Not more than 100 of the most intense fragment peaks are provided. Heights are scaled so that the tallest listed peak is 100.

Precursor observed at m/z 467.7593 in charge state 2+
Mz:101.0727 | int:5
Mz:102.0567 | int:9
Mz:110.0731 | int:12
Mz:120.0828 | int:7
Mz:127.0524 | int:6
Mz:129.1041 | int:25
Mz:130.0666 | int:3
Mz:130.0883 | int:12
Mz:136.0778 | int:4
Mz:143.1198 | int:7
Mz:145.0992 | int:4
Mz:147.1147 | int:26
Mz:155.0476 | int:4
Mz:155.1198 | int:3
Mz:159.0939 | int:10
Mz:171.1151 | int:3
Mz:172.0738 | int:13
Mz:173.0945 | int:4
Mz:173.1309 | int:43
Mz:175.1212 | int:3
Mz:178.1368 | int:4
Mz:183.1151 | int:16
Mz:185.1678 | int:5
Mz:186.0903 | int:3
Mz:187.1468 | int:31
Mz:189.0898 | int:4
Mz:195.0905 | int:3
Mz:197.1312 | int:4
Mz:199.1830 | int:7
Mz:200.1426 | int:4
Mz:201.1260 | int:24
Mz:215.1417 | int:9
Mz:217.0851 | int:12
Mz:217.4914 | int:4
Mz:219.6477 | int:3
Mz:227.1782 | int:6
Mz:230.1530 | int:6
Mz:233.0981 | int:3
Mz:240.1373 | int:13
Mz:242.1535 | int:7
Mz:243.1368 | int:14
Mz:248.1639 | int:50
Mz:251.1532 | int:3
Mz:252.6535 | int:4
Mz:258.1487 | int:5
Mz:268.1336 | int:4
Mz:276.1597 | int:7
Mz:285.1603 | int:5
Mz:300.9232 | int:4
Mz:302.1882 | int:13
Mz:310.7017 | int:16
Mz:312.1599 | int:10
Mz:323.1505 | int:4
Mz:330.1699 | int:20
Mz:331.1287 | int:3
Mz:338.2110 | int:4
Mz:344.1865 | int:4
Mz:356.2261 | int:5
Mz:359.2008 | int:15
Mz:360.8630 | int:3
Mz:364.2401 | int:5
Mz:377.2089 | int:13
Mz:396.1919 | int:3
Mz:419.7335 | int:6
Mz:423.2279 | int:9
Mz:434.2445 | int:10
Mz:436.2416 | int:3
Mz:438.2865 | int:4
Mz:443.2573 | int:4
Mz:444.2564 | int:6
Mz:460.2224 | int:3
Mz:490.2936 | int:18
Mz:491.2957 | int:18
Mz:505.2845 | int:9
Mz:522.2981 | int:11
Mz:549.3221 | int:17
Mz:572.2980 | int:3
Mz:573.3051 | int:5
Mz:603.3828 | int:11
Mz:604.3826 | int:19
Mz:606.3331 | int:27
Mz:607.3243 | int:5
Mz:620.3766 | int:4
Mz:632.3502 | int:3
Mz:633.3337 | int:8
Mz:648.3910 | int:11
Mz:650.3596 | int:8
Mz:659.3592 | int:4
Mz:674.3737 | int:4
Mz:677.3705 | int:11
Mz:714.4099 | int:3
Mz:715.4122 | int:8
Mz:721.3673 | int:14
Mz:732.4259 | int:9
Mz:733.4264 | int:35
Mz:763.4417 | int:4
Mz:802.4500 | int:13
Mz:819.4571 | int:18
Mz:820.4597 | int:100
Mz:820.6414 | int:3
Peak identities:
| m/z | ion |
|---|---|
| 147.1147 | y1 +K |
| 276.1597 | y2 +E |
| 423.2279 | y3 +F |
| 522.2981 | y4 +V |
| 650.3596 | y5 +Q |
| 763.4417 | y6 +I |
| 172.0738 | b2 +GN |
| 285.1603 | b3 +I |
| 659.3592 | b6 +QVF |
| 129.1041 | y1-H2O |
| 130.0883 | y1-NH3 |
| 258.1487 | y2-H2O |
| 632.3502 | y5-H2O |
| 633.3337 | y5-NH3 |
| 155.0476 | b2-NH3 |
| 268.1336 | b3-NH3 |
| 396.1919 | b4-NH3 |
| 101.0727 | imm Q |
| 102.0567 | imm E |
| 120.0828 | imm F |
Call: GNIQVFEK (90%)
Modifications: none
Monoisotopic mass: 933.4920 Da
Bonds covered: 6 of 7
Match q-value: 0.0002
Source protein: Methyltransferase type 12 (CKN69_01285, A0A7Z8D0P6)
Location: 2-9
Protein's organism: Carnobacterium divergens
Observed mass: 933.504 Da
Order taken from the database: G1-N2
Apparently also in the isolation window: ISEILETK (2+, m/z 466.78): b2 201.1260, y2 248.1639, b3 330.1699, y3 377.2089, b4 443.2573, y4 490.2936, y5 603.3828, y6 732.4259, y7 819.4571

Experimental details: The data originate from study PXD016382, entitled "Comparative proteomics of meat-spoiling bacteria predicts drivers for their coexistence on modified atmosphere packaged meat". Experimental condition: material: bacterial cells; medium: meat simulation medium; time: exponential growth phase. Digestion protease: trypsin. The instrument in this experiment was Q Exactive HF-X; ions were fragmented by HCD.